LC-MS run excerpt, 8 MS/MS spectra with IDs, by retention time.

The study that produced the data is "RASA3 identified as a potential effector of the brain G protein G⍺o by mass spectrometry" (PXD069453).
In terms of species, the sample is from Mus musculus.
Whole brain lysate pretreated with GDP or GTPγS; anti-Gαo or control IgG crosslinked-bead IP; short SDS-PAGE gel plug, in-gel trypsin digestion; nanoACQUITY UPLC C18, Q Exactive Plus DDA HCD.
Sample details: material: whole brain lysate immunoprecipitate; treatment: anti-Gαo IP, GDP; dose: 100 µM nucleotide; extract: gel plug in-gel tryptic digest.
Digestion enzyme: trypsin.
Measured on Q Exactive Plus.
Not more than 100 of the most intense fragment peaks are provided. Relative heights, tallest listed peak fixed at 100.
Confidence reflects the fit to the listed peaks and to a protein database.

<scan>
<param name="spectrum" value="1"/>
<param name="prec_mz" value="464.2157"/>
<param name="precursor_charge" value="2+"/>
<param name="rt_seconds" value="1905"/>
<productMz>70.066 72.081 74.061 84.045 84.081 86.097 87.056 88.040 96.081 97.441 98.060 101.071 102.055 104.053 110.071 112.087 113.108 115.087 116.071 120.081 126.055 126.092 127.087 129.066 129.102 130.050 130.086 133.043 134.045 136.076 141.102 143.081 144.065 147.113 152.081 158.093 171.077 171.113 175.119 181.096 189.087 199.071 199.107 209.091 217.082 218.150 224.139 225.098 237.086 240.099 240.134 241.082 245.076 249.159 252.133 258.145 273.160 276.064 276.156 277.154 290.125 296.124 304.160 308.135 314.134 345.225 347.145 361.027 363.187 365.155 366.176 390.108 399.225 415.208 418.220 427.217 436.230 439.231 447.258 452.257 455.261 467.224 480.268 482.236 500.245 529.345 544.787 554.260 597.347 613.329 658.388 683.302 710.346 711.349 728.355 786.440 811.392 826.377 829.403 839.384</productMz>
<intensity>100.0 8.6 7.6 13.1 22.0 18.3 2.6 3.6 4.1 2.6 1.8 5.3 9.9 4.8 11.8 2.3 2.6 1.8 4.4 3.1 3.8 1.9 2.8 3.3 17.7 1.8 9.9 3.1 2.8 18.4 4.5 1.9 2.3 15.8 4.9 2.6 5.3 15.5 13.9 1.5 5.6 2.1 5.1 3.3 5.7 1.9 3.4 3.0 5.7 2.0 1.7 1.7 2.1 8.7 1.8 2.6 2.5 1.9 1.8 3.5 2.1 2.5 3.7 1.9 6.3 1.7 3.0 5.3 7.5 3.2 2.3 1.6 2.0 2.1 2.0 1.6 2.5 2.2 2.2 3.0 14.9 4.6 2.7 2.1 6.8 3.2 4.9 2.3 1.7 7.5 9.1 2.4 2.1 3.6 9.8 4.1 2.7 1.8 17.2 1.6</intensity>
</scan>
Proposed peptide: TDMQYAAK
Probability correct: 0.90
Alternative assignments: none found
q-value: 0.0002
Organism: Mus musculus
Peaks accounted for: 74.06 = a1 | 84.05 = Imm-Q-NH3 | 84.08 = Imm-K-NH3 | 88.04 = Imm-D | 101.07 = Imm-Q | 104.05 = Imm-M | 129.10 = y1-H2O | 130.09 = y1-NH3 | 136.08 = Imm-Y | 147.11 = y1 | 189.09 = a2 | 199.07 = b2-H2O | 217.08 = b2 | 218.15 = y2 | 711.35 = y6 | 826.38 = y7

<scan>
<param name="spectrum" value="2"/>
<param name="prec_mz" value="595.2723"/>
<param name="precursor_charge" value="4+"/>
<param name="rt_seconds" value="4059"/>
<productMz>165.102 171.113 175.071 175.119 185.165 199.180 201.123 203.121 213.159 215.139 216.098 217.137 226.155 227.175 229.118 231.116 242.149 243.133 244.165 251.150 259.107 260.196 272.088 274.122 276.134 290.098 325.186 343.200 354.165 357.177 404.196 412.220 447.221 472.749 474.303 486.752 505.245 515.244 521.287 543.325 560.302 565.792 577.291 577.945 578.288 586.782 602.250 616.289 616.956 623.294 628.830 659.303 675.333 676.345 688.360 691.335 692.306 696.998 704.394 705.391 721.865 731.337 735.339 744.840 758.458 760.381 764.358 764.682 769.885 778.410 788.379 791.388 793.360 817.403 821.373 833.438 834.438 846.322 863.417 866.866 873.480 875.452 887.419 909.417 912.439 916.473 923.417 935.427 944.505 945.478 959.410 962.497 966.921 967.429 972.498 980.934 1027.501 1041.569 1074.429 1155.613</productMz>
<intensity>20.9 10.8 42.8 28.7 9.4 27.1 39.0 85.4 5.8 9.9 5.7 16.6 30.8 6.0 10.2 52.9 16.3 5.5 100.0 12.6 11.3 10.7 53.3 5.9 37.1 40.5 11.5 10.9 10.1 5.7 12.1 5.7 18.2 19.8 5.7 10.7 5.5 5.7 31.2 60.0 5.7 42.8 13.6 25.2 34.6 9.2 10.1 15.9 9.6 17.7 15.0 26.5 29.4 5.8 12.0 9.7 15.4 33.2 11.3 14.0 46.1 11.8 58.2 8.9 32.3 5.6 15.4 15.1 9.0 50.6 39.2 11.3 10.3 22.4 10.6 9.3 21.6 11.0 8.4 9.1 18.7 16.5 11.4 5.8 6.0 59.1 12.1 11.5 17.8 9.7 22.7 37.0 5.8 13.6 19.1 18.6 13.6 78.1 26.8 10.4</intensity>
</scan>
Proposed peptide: SSDLEDNRSEDSVRPWTC[+57.0215]PK
Probability correct: 0.99
Alternative assignments: none found
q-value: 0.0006
Organism: Mus musculus
Peaks accounted for: 175.07 = b2 | 226.16 = y2-H2O | 244.17 = y2 | 272.09 = b3-H2O | 290.10 = b3 | 404.20 = y3 | 505.25 = y4 | 565.79 = y9²⁺ | 577.95 = y14³⁺ | 616.29 = y15³⁺ | 659.30 = y16³⁺ | 697.00 = y17³⁺ | 731.34 = y12²⁺ | 735.34 = y18³⁺ | 764.36 = y19³⁺ | 788.38 = y6 | 793.36 = parent³⁺
Apparently also in the isolation window: VMLGETNPADSKPGTIR, charge 3, m/z 595.98; its peaks: 175.12 = y1 | 231.12 = b2 | 543.33 = y5 | 873.48 = y8 | 1041.57 = y10 | 1155.61 = y11

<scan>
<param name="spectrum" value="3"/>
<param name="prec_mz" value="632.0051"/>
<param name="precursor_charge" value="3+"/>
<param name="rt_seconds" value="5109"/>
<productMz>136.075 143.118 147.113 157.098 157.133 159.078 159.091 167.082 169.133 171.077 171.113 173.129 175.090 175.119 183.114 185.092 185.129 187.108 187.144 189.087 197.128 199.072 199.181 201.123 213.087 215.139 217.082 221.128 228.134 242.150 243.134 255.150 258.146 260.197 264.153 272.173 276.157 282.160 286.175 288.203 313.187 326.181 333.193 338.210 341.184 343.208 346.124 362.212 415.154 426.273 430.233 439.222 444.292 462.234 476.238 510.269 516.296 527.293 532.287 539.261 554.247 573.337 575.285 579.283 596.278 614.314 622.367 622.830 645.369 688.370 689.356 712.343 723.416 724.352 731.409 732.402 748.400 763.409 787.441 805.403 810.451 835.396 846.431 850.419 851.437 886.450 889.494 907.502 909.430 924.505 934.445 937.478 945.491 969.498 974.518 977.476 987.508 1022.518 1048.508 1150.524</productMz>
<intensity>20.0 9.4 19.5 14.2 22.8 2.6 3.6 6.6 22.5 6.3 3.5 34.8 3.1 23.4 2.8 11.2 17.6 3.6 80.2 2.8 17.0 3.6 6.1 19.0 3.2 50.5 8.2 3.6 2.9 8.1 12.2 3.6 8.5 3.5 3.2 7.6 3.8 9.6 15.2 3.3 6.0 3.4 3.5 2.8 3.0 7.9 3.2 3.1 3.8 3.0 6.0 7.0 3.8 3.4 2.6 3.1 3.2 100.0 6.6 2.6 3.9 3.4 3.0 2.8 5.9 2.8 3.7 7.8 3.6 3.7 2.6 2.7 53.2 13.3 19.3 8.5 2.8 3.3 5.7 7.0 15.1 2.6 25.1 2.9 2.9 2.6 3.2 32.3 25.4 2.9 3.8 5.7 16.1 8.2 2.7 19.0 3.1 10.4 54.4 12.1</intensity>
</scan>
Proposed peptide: ALAGLQSSSATPSPVPSPAR
Probability correct: 0.98
Alternative assignments: none found
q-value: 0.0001
Organism: Mus musculus
Peaks accounted for: 157.13 = a2 | 175.12 = y1 | 185.13 = b2 | 242.15 = internal-LAG | 255.15 = y5-H2O²⁺ | 264.15 = y5²⁺ | 313.19 = b4 | 326.18 = y3-NH3 | 343.21 = y3 | 362.21 = y7²⁺ | 426.27 = b5 | 510.27 = y5-NH3 | 527.29 = y5 | 723.42 = y7 | 810.45 = y8 | 846.43 = y18-H2O²⁺ | 889.49 = y9-H2O | 907.50 = y9 | 969.50 = b11-H2O | 987.51 = b11

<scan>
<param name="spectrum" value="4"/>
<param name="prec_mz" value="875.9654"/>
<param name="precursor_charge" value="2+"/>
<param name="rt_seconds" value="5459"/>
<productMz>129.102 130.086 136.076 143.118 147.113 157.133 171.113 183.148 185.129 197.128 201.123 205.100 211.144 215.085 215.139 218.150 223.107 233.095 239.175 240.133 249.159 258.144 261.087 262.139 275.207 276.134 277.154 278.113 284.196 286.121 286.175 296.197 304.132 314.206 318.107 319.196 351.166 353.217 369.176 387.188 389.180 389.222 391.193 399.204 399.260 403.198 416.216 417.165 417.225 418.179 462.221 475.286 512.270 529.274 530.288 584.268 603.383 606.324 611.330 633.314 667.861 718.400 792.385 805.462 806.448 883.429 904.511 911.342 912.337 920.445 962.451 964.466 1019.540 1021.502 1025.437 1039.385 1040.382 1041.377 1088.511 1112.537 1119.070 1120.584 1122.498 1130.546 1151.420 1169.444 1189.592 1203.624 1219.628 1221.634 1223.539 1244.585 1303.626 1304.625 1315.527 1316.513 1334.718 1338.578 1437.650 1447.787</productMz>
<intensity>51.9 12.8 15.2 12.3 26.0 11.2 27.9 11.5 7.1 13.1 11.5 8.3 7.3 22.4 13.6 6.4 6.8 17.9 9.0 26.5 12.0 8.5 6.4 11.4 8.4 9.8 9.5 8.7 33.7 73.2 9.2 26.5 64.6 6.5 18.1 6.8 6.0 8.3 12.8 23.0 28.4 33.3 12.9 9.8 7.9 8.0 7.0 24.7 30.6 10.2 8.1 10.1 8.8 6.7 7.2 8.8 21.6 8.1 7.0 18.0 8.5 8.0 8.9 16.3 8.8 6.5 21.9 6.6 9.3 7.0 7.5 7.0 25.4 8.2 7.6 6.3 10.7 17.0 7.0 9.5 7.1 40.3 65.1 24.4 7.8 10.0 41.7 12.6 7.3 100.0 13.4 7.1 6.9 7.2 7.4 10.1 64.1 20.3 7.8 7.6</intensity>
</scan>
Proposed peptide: MTAILTTDVSDKAGSLK
Probability correct: 0.99
Alternative assignments: none found
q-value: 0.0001
Organism: Mus musculus
Peaks accounted for: 129.10 = y1-H2O | 130.09 = y1-NH3 | 147.11 = y1 | 205.10 = a2 | 215.09 = b2-H2O | 233.10 = b2 | 240.13 = internal-GSL-H2O | 258.14 = internal-GSL | 276.13 = a3 | 286.12 = b3-H2O | 286.18 = internal-TAI | 304.13 = b3 | 399.20 = b4-H2O | 399.26 = internal-TAIL | 475.29 = y5 | 603.38 = y6 | 667.86 = y13²⁺ | 718.40 = y7 | 904.51 = y9 | 1019.54 = y10 | 1120.58 = y11 | 1130.55 = b11-H2O | 1203.62 = y12-H2O | 1221.63 = y12 | 1334.72 = y13 | 1447.79 = y14

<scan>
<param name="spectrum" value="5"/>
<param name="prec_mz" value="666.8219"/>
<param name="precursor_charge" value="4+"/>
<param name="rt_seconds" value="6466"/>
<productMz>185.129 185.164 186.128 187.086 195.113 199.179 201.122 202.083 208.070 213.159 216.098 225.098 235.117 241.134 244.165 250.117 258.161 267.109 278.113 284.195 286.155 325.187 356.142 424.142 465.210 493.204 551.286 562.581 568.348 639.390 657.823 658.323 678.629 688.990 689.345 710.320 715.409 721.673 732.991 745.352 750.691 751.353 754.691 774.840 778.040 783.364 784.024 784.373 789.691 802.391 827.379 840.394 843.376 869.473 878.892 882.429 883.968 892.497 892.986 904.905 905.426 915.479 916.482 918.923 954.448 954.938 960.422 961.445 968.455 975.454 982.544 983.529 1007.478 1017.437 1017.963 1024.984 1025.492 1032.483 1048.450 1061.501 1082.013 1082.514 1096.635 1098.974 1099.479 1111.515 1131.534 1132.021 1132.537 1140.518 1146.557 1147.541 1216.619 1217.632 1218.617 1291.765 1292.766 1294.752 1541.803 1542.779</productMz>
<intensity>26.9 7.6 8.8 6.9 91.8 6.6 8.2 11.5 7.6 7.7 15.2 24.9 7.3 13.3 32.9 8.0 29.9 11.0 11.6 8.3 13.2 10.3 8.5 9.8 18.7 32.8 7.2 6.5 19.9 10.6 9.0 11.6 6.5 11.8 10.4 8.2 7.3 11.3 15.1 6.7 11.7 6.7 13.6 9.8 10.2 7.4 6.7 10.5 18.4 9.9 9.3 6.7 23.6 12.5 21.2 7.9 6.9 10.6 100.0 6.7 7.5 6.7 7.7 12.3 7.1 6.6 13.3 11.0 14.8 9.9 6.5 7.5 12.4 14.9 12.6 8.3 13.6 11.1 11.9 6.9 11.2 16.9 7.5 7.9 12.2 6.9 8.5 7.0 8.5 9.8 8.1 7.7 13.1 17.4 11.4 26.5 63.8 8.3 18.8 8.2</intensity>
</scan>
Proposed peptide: AIIGLYNYAHEMTHGASDREYPR
Probability correct: 0.90
Alternative assignments: none found
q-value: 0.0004
Organism: Mus musculus
Peaks accounted for: 185.13 = b2 | 562.58 = y14³⁺ | 678.63 = y17³⁺ | 710.32 = y12²⁺ | 732.99 = y18³⁺ | 774.84 = y13²⁺ | 789.69 = y20³⁺ | 827.38 = y21³⁺ | 843.38 = y14²⁺ | 878.89 = y15²⁺ | 905.43 = y7-NH3 | 960.42 = y16²⁺ | 975.45 = y8-H2O | 1017.44 = y17²⁺ | 1032.48 = y9-H2O | 1098.97 = y18²⁺ | 1099.48 = y18²⁺ iso1

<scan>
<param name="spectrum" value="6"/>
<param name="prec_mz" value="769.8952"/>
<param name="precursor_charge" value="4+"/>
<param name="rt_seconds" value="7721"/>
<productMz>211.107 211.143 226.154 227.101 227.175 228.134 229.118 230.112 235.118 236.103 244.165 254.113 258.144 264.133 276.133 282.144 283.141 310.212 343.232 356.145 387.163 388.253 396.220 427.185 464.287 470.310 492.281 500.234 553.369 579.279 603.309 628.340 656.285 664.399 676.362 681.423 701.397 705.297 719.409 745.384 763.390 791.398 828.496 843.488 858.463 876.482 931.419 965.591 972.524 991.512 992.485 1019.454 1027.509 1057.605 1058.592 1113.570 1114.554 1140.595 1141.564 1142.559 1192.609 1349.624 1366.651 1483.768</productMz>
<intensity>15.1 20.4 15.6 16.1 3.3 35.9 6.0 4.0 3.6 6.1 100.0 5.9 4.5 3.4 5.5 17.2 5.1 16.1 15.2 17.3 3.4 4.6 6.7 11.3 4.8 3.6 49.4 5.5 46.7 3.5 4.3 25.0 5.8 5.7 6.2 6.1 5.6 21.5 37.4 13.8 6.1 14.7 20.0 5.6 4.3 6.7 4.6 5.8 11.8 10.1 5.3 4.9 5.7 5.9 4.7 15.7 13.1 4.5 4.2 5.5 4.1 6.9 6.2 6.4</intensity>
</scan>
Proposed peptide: VQPPSPLPSSIDSNSSPEEATQFQPIVPK
Probability correct: 0.90
Alternative assignments: none found
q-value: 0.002
Organism: Mus musculus
Peaks accounted for: 211.11 = b2-NH3 | 211.14 = internal-PL | 226.15 = y2-H2O | 227.10 = internal-PE | 228.13 = b2 | 229.12 = internal-ID | 230.11 = internal-TQ | 244.17 = y2 | 264.13 = internal-PPS-H2O | 276.13 = internal-QF | 282.14 = internal-PPS | 310.21 = internal-PIV | 343.23 = y3 | 356.15 = internal-PEE | 492.28 = internal-PPSPL | 500.23 = internal-PSSID | 553.37 = y5 | 656.29 = internal-PEEATQ | 664.40 = y6-NH3 | 681.42 = y6 | 701.40 = b7-H2O | 719.41 = b7 | 828.50 = y7 | 972.52 = b10-H2O | 1057.61 = y9 | 1483.77 = y13

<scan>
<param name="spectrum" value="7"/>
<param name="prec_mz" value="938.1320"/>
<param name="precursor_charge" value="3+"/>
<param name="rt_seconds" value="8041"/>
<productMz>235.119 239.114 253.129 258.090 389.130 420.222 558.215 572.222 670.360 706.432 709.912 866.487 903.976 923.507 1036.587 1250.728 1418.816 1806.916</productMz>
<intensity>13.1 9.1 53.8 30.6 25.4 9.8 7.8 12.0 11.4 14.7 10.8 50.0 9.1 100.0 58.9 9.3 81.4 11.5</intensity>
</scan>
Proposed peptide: GASTDSGIDTTPC[+57.0215]MPATILGPVHLTGSR
Probability correct: 0.90
Alternative assignments: none found
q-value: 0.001
Organism: Mus musculus
Peaks accounted for: 258.09 = internal-PC[+57.0215] | 389.13 = internal-PC[+57.0215]M | 420.22 = y4 | 558.22 = b7-H2O | 670.36 = y6 | 709.91 = y14²⁺ | 866.49 = y8 | 903.98 = y17²⁺ | 923.51 = y9 | 1036.59 = y10 | 1250.73 = y12 | 1418.82 = y14

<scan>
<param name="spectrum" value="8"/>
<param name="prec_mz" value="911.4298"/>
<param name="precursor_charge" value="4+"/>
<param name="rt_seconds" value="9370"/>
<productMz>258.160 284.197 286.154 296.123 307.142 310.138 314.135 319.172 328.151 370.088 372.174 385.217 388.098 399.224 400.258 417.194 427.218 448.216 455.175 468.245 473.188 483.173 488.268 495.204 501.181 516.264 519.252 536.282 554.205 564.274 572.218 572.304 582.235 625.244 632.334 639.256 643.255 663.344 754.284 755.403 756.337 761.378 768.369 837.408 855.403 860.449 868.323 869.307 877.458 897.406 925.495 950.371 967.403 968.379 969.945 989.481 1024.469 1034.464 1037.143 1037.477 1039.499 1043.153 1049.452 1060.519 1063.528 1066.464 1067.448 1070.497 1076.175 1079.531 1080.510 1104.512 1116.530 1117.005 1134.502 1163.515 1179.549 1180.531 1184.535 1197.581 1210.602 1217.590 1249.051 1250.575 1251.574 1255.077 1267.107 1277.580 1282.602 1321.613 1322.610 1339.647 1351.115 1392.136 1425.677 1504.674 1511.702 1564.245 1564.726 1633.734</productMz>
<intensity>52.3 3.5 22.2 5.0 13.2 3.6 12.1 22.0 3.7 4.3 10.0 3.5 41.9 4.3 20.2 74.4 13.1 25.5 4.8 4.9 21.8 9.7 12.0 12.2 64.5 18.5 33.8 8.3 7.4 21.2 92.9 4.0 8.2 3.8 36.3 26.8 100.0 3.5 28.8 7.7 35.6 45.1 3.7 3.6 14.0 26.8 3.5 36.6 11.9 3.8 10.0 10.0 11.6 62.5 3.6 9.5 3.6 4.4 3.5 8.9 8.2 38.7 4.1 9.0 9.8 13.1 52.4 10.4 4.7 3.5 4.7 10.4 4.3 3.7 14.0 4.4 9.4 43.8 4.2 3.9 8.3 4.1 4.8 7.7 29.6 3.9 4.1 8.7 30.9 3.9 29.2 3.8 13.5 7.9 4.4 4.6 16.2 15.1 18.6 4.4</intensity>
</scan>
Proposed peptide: MVWVPSELHGFEAAALRDEGEEEAEVELAESGR
Probability correct: 0.99
Alternative assignments: none found
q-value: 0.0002
Organism: Mus musculus
Peaks accounted for: 296.12 = internal-PSE-H2O | 314.14 = internal-PSE | 319.17 = y3 | 385.22 = internal-LRD | 417.19 = b3 | 427.22 = internal-PSEL | 448.22 = y4 | 488.27 = a4 | 516.26 = b4 | 519.25 = y5 | 564.27 = internal-PSELH | 632.33 = y6 | 761.38 = y7 | 855.40 = y24³⁺ | 860.45 = y8 | 989.48 = y9 | 1043.15 = y29³⁺ | 1060.52 = y10 | 1076.18 = y30³⁺ | 1079.53 = b9 | 1080.51 = y20²⁺ | 1180.53 = y22²⁺ | 1282.60 = y24²⁺ | 1351.12 = y25²⁺ | 1392.14 = b25²⁺ | 1504.67 = y14 | 1564.25 = y29²⁺ | 1633.73 = y15